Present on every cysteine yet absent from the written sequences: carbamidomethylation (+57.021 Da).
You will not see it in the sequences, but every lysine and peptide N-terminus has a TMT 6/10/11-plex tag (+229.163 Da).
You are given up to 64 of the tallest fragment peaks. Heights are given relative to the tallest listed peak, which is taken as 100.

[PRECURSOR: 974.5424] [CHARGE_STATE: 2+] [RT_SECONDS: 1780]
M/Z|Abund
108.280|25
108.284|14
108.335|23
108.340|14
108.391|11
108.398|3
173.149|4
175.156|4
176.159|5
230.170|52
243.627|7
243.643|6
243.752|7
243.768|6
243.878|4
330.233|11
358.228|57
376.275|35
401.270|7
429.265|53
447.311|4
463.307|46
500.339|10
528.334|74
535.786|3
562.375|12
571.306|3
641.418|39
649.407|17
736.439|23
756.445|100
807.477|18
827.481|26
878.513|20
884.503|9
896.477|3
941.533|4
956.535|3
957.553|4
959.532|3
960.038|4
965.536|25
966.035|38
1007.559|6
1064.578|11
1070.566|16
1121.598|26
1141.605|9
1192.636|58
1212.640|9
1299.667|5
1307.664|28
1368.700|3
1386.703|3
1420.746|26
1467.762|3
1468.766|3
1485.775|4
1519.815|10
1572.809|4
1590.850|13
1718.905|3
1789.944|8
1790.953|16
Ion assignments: y1 +K 376.275, y2 +S 463.307, y3 +V 562.375, y4 +S 649.407, y5 +S 736.439, y6 +A 807.477, y7 +A 878.513, y8 +E 1007.559, y9 +G 1064.578, y10 +G 1121.598, y11 +A 1192.636, y12 +D 1307.664, y13 +L 1420.746, y14 +V 1519.815, y15 +A 1590.850, b1 +Q 358.228, b2 +A 429.265, b3 +V 528.334, b4 +L 641.418, b5 +D 756.445, b6 +A 827.481, b7 +G 884.503, b8 +G 941.533, b9 +E 1070.566, b10 +A 1141.605, b11 +A 1212.640, b12 +S 1299.667, b13 +S 1386.703, b14 +V 1485.775, b15 +S 1572.809, b13-18 1368.700, b14-18 1467.762, a1 330.233, a2 401.270, a3 500.339, p-18^2 965.536, p-17^2 966.035, tag ion 230.170, b14-18 M+1 1468.766
Candidate sequences: {"QAVLDAGGEAASSVSK": "almost certain, 99%"}
Theoretical neutral mass: 1947.0679 Da
Precursor mass error: +1.2 ppm
Bond coverage: 15 of 15
Species: Oceanidesulfovibrio marinus
Neutral mass: 1947.070 Da

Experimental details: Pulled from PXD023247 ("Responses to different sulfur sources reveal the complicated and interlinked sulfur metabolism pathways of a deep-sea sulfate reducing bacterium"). The sample analysed here came from Oceanidesulfovibrio marinus. A sulfate-reducing bacterium isolated from deep-sea cold seep sediment was grown in sulfate-reducing medium with different added sulfur sources (sulfate, thiosulfate, sulfite, sulfide) or incubated in situ at a cold seep versus the laboratory, and its proteome was compared by TMT-labelled quantitative proteomics. The runs are high-pH reverse-phase fractions of a pooled TMT-labelled peptide mixture. Sample details: run type: fraction series; strain: CS1; material: cells. The peptides come from proteins digested with trypsin. Data were collected with HCD fragmentation on Q Exactive Plus.